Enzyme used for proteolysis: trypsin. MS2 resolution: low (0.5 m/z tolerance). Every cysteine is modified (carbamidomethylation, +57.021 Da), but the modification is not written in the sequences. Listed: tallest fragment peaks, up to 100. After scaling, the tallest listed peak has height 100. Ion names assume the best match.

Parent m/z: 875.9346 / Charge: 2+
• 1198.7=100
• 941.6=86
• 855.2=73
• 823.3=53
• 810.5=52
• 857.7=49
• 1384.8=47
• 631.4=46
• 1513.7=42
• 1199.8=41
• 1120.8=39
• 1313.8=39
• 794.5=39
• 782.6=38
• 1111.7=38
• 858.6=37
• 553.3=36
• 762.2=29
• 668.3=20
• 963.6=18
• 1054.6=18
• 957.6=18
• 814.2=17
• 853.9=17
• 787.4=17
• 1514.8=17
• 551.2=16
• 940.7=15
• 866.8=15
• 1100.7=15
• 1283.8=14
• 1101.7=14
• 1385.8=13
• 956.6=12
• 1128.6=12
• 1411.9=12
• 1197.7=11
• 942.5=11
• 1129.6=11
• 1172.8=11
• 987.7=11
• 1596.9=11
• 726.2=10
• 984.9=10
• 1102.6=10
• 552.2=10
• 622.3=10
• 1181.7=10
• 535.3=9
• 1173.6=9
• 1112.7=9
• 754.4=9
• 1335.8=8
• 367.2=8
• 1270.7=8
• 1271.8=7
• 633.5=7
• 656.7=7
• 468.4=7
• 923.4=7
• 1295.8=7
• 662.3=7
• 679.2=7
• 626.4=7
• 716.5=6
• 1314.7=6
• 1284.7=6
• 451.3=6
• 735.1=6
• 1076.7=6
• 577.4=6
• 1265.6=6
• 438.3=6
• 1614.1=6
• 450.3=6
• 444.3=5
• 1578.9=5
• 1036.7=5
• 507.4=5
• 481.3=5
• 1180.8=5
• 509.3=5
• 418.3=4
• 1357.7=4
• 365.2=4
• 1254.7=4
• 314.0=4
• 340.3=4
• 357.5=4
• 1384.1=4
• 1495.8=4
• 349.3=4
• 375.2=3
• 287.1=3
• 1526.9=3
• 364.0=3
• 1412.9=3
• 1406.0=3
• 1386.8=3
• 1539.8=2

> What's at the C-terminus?
That is lysine (K).

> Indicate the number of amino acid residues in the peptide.
Number of residues: 15.

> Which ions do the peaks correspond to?
y3 +NAK(+8.01) = 340.3, y4 +Q = 468.4, y5 +Y = 631.4, y6 +Y = 794.5, y7 +F = 941.6, y8 +I = 1054.6, y9 +G = 1111.7, y10 +S = 1198.7, y11 +D = 1313.8, y12 +A = 1384.8, y13 +E = 1513.7, b3 +TK(+8.01)E = 367.2, b4 +A = 438.3, b5 +D = 553.3, b8 +SGI = 810.5, b9 +F = 957.6, b10 +Y = 1120.8, b11 +Y = 1283.8, b14 +QNA = 1596.9, y4-H2O = 450.3, y4-NH3 = 451.3, y8-H2O = 1036.7, y10-H2O = 1180.8, y10-NH3 = 1181.7, y11-H2O = 1295.8, y13-H2O = 1495.8, b3-H2O = 349.3, b5-H2O = 535.3, b6-H2O = 622.3, b11-H2O = 1265.6, b14-H2O = 1578.9, y7 iso1 = 942.5, y9 iso1 = 1112.7, y10 iso1 = 1199.8, b11 iso1 = 1284.7, y11 iso1 = 1314.7, y12 iso1 = 1385.8, y13 iso1 = 1514.8

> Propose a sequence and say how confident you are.
TK(+8.01)EADSGIFYYQNAK(+8.01)
Est. probability: 99%

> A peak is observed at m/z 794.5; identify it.
The peak at m/z 794.5 is the ion y6, which here means the last 6 residues (YYQNAK), charge 1+.

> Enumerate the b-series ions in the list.
b3, b4, b5, b8, b9, b10, b11 and b14.